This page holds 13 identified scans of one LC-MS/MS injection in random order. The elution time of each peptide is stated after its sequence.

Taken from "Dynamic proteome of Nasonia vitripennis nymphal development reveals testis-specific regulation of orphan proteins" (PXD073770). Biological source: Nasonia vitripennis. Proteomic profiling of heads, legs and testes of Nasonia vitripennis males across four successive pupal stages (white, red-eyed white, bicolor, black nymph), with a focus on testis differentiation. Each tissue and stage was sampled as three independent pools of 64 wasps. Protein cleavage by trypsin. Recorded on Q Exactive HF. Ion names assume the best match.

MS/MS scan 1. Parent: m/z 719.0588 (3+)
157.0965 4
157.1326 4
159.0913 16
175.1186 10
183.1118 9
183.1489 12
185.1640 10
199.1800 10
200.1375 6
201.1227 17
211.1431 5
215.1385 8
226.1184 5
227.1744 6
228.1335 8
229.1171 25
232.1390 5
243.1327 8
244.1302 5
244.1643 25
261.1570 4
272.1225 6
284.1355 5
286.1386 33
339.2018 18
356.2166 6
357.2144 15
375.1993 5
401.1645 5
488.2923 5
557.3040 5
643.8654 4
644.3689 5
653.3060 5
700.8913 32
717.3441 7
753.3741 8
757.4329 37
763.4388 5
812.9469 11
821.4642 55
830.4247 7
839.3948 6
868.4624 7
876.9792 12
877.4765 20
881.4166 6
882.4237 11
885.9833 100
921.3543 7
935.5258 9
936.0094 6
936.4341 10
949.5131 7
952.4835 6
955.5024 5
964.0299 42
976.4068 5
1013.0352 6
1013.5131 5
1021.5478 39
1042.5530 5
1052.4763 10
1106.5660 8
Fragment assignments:
m/z 157.0965: int. GV
m/z 175.1186: y1
m/z 199.1800: int. IL-CO
m/z 201.1227: a2
m/z 227.1744: int. IL
m/z 228.1335: int. LN
m/z 229.1171: b2
m/z 272.1225: int. DGV
m/z 286.1386: b3
m/z 401.1645: int. DGVE
m/z 643.8654: y11^2+
m/z 644.3689: y11^2+ isotope
m/z 700.8913: y12^2+
m/z 717.3441: y6-NH3
m/z 757.4329: y13^2+
m/z 812.9469: y14-NH3^2+
m/z 821.4642: y14^2+
m/z 830.4247: y7-NH3
m/z 876.9792: y15-H2O^2+
m/z 877.4765: y15-NH3^2+
m/z 885.9833: y15^2+
m/z 935.5258: y16^2+
m/z 964.0299: y17^2+
m/z 1013.0352: y18-NH3^2+
m/z 1021.5478: y18^2+
Leading candidate: IDGVEQLNNILVIGMTNRR
Match probability: 99%
Runners-up: n/a
Looks chimeric with: AKDFRPLYDIPWMFEAR/3 at m/z 719.03, with b2 200.1375, y3 375.1993, y5 653.3060, y7 936.4341, b9 1106.5660
Recorded at 81.5 min

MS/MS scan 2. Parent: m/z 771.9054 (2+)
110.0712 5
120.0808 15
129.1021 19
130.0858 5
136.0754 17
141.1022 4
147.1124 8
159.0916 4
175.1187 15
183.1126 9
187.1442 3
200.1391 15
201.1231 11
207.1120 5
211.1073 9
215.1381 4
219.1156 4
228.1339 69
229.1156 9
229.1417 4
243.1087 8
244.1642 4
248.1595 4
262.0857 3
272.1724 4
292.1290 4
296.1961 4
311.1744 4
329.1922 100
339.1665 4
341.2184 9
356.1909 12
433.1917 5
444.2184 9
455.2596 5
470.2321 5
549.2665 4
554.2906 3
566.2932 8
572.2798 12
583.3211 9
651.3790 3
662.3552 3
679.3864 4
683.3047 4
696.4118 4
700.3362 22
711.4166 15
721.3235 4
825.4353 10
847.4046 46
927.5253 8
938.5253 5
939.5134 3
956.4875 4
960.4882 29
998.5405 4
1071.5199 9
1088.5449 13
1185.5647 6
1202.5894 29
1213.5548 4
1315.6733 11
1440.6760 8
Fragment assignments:
m/z 120.0808: immonium F
m/z 175.1187: y1
m/z 200.1391: a2
m/z 211.1073: b2-NH3
m/z 228.1339: b2
m/z 243.1087: int. NQ
m/z 329.1922: y3
m/z 341.2184: b3
m/z 356.1909: int. INQ
m/z 444.2184: y4
m/z 455.2596: b4
m/z 470.2321: int. NINQ
m/z 566.2932: b5-NH3
m/z 572.2798: y5
m/z 583.3211: b5
m/z 683.3047: y6-NH3
m/z 700.3362: y6
m/z 847.4046: y7
m/z 960.4882: y8
m/z 1071.5199: y9-NH3
m/z 1088.5449: y9
m/z 1185.5647: y10-NH3
m/z 1202.5894: y10
m/z 1315.6733: y11
Leading candidate: ININQLFQQDPGR
Match probability: 99%
Runners-up: n/a
Recorded at 75.4 min

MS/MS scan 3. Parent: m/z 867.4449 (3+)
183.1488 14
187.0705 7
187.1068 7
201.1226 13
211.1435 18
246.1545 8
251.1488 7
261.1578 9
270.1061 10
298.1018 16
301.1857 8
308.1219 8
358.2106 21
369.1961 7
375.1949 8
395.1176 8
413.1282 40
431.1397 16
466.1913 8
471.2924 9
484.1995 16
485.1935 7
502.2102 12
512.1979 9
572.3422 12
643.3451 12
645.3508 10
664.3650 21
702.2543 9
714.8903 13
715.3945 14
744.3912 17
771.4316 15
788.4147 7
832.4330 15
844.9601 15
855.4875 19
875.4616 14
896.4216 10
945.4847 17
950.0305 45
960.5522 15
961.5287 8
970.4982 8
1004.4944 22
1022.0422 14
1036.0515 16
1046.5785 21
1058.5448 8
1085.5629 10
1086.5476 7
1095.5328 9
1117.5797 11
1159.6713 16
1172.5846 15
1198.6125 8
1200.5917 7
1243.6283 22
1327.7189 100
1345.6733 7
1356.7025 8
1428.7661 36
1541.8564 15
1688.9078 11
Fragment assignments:
m/z 183.1488: int. PL-CO
m/z 187.0705: b2
m/z 211.1435: int. PL
m/z 246.1545: y2
m/z 261.1578: int. LF
m/z 270.1061: int. GDP
m/z 298.1018: b3-H2O
m/z 358.2106: int. PLF
m/z 375.1949: y3
m/z 413.1282: b4-H2O
m/z 431.1397: b4
m/z 471.2924: int. PLFL
m/z 512.1979: b5-H2O
m/z 572.3422: int. PLFLT
m/z 664.3650: y12^2+
m/z 702.2543: b7
m/z 714.8903: y13^2+
m/z 715.3945: y13^2+ isotope
m/z 771.4316: y14^2+
m/z 788.4147: y7
m/z 844.9601: y15^2+
m/z 875.4616: y8
m/z 950.0305: y17^2+
m/z 1004.4944: y9
m/z 1036.0515: y19^2+
m/z 1117.5797: y10
m/z 1198.6125: y22-H2O^2+
m/z 1327.7189: y12
m/z 1428.7661: y13
m/z 1541.8564: y14
m/z 1688.9078: y15
Leading candidate: EGEDVGDPLFLTPLIESGKIDEAR
Match probability: 99%
Runners-up: n/a
Recorded at 83.7 min

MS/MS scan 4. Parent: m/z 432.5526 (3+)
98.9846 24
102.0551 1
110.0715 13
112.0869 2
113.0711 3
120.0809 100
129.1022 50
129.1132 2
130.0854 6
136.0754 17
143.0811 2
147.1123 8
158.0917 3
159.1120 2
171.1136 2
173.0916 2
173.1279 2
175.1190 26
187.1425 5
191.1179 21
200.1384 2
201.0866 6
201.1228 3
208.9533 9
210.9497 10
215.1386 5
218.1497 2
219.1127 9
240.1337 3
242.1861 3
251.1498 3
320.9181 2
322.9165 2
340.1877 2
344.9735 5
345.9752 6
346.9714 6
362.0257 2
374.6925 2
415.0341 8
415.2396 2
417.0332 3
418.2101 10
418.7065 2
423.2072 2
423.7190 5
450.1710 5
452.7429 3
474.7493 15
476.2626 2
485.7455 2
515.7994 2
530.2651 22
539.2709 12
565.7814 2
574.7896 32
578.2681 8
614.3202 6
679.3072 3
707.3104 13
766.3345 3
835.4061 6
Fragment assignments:
m/z 102.0551: immonium E
m/z 112.0869: immonium R-NH3
m/z 120.0809: immonium F
m/z 129.1132: immonium R
m/z 158.0917: y1-NH3
m/z 173.0916: int. AE-CO
m/z 175.1190: y1
m/z 191.1179: a2
m/z 201.0866: int. AE
m/z 219.1127: b2
m/z 242.1861: int. IK
m/z 418.2101: y6^2+
m/z 450.1710: y3
m/z 474.7493: y7^2+
m/z 530.2651: y8-H2O^2+
m/z 539.2709: y8^2+
m/z 565.7814: y9-H2O^2+
m/z 574.7896: y9^2+
m/z 578.2681: y4
m/z 707.3104: y5
m/z 835.4061: y6
Leading candidate: FAEIKEKC[Carbamidomethyl]DR
Match probability: 99%
Runners-up: n/a
Recorded at 14.3 min

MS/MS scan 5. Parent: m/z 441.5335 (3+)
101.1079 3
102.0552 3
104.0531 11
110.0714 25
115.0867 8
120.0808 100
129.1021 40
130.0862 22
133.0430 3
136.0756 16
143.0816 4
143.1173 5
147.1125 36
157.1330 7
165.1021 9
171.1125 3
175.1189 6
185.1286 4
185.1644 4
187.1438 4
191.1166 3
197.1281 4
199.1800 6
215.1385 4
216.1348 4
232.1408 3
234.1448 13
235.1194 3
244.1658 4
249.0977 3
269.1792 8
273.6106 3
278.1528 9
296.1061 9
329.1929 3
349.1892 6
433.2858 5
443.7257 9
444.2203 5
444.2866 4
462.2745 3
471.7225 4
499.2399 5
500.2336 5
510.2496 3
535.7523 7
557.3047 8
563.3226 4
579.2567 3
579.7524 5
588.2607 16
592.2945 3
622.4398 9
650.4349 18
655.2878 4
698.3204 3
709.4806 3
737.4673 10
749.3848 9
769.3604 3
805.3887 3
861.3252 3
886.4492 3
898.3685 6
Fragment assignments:
m/z 101.1079: immonium K
m/z 102.0552: immonium E
m/z 104.0531: immonium M
m/z 110.0714: immonium H
m/z 120.0808: immonium F
m/z 129.1021: y1-H2O
m/z 130.0862: y1-NH3
m/z 133.0430: immonium C(cam)
m/z 147.1125: y1
m/z 157.1330: int. LA-CO
m/z 185.1286: int. LA
m/z 187.1438: int. TL-CO
m/z 197.1281: int. TL-H2O
m/z 215.1385: int. TL
m/z 278.1528: y2
m/z 349.1892: y3
m/z 443.7257: y8^2+
m/z 462.2745: y4
m/z 499.2399: y9-H2O^2+
m/z 563.3226: y5
m/z 579.2567: y10-H2O^2+
m/z 579.7524: y10-NH3^2+
m/z 588.2607: y10^2+
m/z 749.3848: y7
m/z 861.3252: b7
m/z 886.4492: y8
Leading candidate: FC[Carbamidomethyl]EHGETLAMK
Match probability: 99%
Runners-up: n/a
Recorded at 29.2 min

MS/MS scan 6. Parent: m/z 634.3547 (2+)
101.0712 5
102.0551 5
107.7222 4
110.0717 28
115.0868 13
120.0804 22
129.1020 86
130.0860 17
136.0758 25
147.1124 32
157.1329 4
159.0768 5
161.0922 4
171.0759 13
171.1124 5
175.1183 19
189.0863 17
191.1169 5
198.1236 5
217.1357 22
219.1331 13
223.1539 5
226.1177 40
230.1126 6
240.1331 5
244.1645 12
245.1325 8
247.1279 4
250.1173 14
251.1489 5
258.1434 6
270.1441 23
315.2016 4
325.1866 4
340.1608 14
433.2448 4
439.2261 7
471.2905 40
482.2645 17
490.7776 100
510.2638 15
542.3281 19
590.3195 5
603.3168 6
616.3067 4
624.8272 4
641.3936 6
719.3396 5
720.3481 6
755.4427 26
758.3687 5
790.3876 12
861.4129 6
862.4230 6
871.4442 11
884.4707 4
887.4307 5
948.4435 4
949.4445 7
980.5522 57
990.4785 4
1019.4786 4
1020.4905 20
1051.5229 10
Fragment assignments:
m/z 101.0712: immonium Q
m/z 129.1020: y1-H2O
m/z 130.0860: y1-NH3
m/z 147.1124: y1
m/z 161.0922: a2
m/z 171.0759: b2-H2O
m/z 171.1124: int. VA
m/z 189.0863: b2
m/z 198.1236: int. PQ-CO
m/z 226.1177: int. PQ
m/z 258.1434: y2-NH3
m/z 270.1441: b3-H2O
m/z 325.1866: int. VPQ
m/z 340.1608: int. PQN
m/z 439.2261: int. VPQN
m/z 471.2905: y4
m/z 482.2645: y9-NH3^2+
m/z 490.7776: y9^2+
m/z 510.2638: int. PQNVA
m/z 542.3281: y5
m/z 641.3936: y6
m/z 755.4427: y7
m/z 980.5522: y9
Leading candidate: TSVPQNVAPVQK
Match probability: 99%
Runners-up: n/a
Recorded at 29.5 min

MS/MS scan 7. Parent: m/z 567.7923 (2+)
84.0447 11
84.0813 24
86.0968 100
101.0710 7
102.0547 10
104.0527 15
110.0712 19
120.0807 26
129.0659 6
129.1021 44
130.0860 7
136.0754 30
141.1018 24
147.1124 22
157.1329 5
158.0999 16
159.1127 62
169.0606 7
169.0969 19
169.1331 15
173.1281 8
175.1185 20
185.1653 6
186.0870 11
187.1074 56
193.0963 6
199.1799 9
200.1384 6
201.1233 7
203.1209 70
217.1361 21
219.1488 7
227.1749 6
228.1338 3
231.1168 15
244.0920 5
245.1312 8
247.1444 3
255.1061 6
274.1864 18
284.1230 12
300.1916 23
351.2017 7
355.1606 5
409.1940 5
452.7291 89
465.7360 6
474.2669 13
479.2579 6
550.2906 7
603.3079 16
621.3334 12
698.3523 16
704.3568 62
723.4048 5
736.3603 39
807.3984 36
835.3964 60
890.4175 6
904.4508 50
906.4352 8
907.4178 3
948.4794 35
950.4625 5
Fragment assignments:
m/z 84.0447: immonium E-H2O
m/z 86.0968: immonium L/I
m/z 102.0547: immonium E
m/z 104.0527: immonium M
m/z 159.1127: a2
m/z 169.0969: b2-H2O
m/z 175.1185: y1
m/z 187.1074: b2
m/z 274.1864: y2
m/z 300.1916: b3
m/z 409.1940: y7-H2O^2+
m/z 465.7360: y8-H2O^2+
m/z 474.2669: y4
m/z 603.3079: y5
m/z 704.3568: y6
m/z 835.3964: y7
m/z 948.4794: y8
Leading candidate: SVIMTEAEVR
Match probability: 99%
Runners-up: n/a
Recorded at 41.4 min

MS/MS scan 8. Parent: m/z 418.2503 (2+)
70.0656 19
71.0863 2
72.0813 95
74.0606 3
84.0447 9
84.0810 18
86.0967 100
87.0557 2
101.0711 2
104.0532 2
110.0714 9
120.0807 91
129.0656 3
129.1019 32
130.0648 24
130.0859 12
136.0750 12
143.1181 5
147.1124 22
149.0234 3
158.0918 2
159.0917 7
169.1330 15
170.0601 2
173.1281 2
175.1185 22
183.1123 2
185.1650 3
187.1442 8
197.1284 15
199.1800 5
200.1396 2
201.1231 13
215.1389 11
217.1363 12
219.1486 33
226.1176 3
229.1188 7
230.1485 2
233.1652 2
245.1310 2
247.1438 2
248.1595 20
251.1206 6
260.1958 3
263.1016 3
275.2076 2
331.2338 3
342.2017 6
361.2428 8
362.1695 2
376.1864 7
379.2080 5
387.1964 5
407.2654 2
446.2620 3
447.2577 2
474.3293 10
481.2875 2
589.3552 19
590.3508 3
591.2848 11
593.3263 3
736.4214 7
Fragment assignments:
m/z 72.0813: immonium V
m/z 74.0606: immonium T
m/z 84.0810: immonium K-NH3
m/z 86.0967: immonium L/I
m/z 120.0807: immonium F
m/z 129.1019: y1-H2O
m/z 130.0859: y1-NH3
m/z 147.1124: y1
m/z 187.1442: int. LT-CO
m/z 197.1284: int. LT-H2O
m/z 201.1231: int. DL-CO
m/z 215.1389: int. LT
m/z 219.1486: a2
m/z 229.1188: int. DL
m/z 230.1485: y2-H2O
m/z 247.1438: b2
m/z 248.1595: y2
m/z 263.1016: int. FD
m/z 342.2017: int. DLL
m/z 361.2428: y3
m/z 362.1695: b3
m/z 376.1864: int. FDL
m/z 474.3293: y4
m/z 589.3552: y5
m/z 736.4214: y6
Leading candidate: VFDLLTK
Match probability: 99%
Runners-up: n/a
Recorded at 61.4 min

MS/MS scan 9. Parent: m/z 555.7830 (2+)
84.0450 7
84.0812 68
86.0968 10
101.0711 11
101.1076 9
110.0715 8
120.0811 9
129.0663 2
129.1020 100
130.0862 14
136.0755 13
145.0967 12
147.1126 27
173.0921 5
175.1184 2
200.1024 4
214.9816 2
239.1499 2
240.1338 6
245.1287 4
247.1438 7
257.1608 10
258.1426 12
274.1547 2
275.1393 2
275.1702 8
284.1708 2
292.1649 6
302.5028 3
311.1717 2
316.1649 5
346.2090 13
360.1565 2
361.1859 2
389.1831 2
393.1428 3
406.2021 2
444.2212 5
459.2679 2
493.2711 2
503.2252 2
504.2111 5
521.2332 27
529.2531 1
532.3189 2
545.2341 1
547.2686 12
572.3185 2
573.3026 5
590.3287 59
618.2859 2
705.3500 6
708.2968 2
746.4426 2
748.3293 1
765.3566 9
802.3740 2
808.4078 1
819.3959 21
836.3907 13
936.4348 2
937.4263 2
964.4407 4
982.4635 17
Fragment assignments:
m/z 84.0450: immonium Q-NH3
m/z 84.0812: immonium K-NH3
m/z 101.0711: immonium Q
m/z 101.1076: a1
m/z 120.0811: immonium F
m/z 129.1020: y1-H2O
m/z 130.0862: y1-NH3
m/z 136.0755: immonium Y
m/z 147.1126: y1
m/z 200.1024: int. AQ
m/z 245.1287: int. PF
m/z 247.1438: y4^2+
m/z 257.1608: y2-H2O
m/z 258.1426: y2-NH3
m/z 274.1547: b2-H2O
m/z 275.1393: b2-NH3
m/z 275.1702: y2
m/z 292.1649: b2
m/z 316.1649: int. PFA
m/z 346.2090: y3
m/z 360.1565: int. DPF
m/z 389.1831: b3-NH3
m/z 406.2021: b3
m/z 444.2212: int. PFAQ
m/z 493.2711: y4
m/z 503.2252: b4-H2O
m/z 504.2111: b4-NH3
m/z 521.2332: b4
m/z 547.2686: precursor-NH3^2+
m/z 573.3026: y5-NH3
m/z 590.3287: y5
m/z 618.2859: b5
m/z 705.3500: y6
m/z 748.3293: b6-NH3
m/z 765.3566: b6
m/z 802.3740: y7-NH3
m/z 819.3959: y7
m/z 836.3907: b7
m/z 964.4407: b8
m/z 982.4635: y8
Leading candidate: KYNDPFAQK
Match probability: 99%
Runners-up: n/a
Recorded at 26.1 min

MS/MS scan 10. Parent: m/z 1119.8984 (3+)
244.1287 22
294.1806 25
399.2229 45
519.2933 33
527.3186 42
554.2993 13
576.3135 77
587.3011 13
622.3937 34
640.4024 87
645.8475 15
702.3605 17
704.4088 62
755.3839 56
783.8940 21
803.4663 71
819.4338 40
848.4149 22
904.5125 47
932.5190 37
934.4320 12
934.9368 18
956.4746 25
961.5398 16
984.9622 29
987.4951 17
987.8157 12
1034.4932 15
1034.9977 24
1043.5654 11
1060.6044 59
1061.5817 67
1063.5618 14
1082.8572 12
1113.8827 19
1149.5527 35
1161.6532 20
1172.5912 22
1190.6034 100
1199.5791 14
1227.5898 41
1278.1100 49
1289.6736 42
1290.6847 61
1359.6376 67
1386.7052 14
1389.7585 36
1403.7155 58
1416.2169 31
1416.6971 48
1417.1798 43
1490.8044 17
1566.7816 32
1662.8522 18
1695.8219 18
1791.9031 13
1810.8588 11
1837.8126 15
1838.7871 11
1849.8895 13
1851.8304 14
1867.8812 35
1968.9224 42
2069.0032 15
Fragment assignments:
m/z 244.1287: int. DK
m/z 294.1806: y2
m/z 399.2229: b4
m/z 519.2933: y5
m/z 527.3186: b5
m/z 576.3135: y6
m/z 622.3937: b6-H2O
m/z 640.4024: b6
m/z 645.8475: b12^2+
m/z 702.3605: y13^2+
m/z 704.4088: y7
m/z 783.8940: y14^2+
m/z 803.4663: b7
m/z 819.4338: y8
m/z 848.4149: y15^2+
m/z 904.5125: b8
m/z 932.5190: y9
m/z 934.4320: y17^2+
m/z 934.9368: y17^2+ isotope
m/z 961.5398: b9
m/z 984.9622: y18^2+
m/z 1034.4932: y19^2+
m/z 1034.9977: b19^2+
m/z 1043.5654: b10-NH3
m/z 1060.6044: b10
m/z 1113.8827: precursor-H2O^3+
m/z 1149.5527: y21^2+
m/z 1161.6532: b11
m/z 1172.5912: y11-H2O
m/z 1190.6034: y11
m/z 1227.5898: y23^2+
m/z 1278.1100: y24^2+
m/z 1289.6736: y12
m/z 1290.6847: b12
m/z 1359.6376: y25^2+
m/z 1386.7052: y13-NH3
m/z 1389.7585: b13
m/z 1403.7155: y13
m/z 1490.8044: b14
m/z 1566.7816: y14
m/z 1662.8522: b16
m/z 1695.8219: y15
m/z 1791.9031: b17
m/z 1810.8588: y16
m/z 1867.8812: y17
m/z 1968.9224: y18
m/z 2069.0032: b19
Leading candidate: LGLDKLYTGVTEVTGDEYNVEELDKGPGAFK
Match probability: 99%
Runners-up: n/a
Recorded at 80.1 min

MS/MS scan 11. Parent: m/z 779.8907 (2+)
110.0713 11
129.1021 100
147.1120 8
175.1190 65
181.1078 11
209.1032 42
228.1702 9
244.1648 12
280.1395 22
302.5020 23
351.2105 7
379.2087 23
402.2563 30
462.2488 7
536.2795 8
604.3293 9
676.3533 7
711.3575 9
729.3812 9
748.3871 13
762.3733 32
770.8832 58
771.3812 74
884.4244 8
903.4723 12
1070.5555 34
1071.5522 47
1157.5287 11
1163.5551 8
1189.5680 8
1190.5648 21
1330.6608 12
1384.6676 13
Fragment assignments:
m/z 110.0713: immonium H
m/z 175.1190: y1
m/z 181.1078: a2
m/z 209.1032: b2
m/z 280.1395: b3
m/z 379.2087: b4
m/z 402.2563: y3
m/z 462.2488: b5-H2O
m/z 711.3575: y13^2+
m/z 770.8832: precursor-H2O^2+
m/z 771.3812: precursor-NH3^2+
m/z 884.4244: b8
m/z 1157.5287: b11
m/z 1163.5551: y10-NH3
m/z 1384.6676: b13
Leading candidate: HAAVTQFEASDARR
Match probability: 99%
Runners-up: n/a
Recorded at 19.8 min

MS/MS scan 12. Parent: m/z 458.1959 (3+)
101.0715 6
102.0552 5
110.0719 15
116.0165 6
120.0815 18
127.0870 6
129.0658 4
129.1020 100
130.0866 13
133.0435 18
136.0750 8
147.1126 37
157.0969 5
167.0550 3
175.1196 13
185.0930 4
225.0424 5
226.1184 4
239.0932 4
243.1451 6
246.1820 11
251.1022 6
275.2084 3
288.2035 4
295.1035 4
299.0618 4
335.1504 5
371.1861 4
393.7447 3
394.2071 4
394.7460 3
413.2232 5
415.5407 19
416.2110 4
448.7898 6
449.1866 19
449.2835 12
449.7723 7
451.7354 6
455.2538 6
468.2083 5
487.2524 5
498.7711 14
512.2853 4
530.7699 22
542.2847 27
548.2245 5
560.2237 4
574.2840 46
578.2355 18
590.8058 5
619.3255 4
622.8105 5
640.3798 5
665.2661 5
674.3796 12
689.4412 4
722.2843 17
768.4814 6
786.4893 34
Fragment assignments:
m/z 102.0552: immonium E
m/z 120.0815: immonium F
m/z 133.0435: immonium C(cam)
m/z 175.1196: y1
m/z 226.1184: b2-NH3
m/z 243.1451: b2
m/z 335.1504: y2
m/z 449.1866: y3
m/z 560.2237: y4-H2O
m/z 578.2355: y4
m/z 665.2661: y5
m/z 722.2843: y6
Leading candidate: NKTFC[Carbamidomethyl]GSENC[Carbamidomethyl]R
Match probability: 98%
Runners-up: n/a
Recorded at 10.8 min

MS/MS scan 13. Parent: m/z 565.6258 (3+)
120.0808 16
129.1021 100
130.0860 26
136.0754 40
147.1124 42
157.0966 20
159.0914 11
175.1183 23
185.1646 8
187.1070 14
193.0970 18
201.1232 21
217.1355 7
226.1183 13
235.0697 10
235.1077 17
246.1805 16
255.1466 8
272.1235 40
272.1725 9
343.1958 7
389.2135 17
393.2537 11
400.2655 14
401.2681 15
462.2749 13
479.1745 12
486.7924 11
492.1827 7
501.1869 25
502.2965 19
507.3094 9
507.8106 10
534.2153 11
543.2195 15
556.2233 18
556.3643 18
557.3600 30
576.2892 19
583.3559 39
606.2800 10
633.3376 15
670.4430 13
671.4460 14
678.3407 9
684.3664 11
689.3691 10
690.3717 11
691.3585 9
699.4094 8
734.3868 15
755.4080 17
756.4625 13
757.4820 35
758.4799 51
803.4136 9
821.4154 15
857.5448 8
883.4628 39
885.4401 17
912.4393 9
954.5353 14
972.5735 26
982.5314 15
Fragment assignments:
m/z 129.1021: y1-H2O
m/z 130.0860: y1-NH3
m/z 136.0754: immonium Y
m/z 147.1124: y1
m/z 187.1070: y2-NH3
m/z 389.2135: y4
m/z 502.2965: y5
m/z 576.2892: b4
m/z 633.3376: y6
m/z 689.3691: b5
m/z 734.3868: y7
m/z 803.4136: b6
m/z 821.4154: y8
Leading candidate: YRQQLNASTMLGQGK
Match probability: 99%
Runners-up: n/a
Recorded at 37.7 min